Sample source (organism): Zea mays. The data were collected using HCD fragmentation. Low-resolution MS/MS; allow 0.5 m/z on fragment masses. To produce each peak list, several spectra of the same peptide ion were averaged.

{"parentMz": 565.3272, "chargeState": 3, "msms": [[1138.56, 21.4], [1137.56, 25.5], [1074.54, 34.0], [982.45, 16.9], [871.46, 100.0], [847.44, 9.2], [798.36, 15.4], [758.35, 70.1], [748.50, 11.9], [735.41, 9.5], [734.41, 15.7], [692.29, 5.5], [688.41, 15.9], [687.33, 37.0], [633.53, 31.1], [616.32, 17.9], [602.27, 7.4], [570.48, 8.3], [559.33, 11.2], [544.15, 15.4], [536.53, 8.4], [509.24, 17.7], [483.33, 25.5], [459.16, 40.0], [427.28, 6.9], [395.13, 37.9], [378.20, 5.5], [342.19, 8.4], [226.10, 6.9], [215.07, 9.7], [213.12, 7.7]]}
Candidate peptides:
- SLVEKPELLLLHM(+15.99)R (0.90)
Modified residues: oxidation on M13
Elemental formula: C76H132N20O21S
Explained intensity: 31%
Identified fragments:
b4++ 215.07
y3 459.16
y13+++ 536.53
prec-H2O+++ 559.33
y10++ 633.53
b12++ 687.33
y6 798.36
y9 1137.56
y9 iso1 1138.56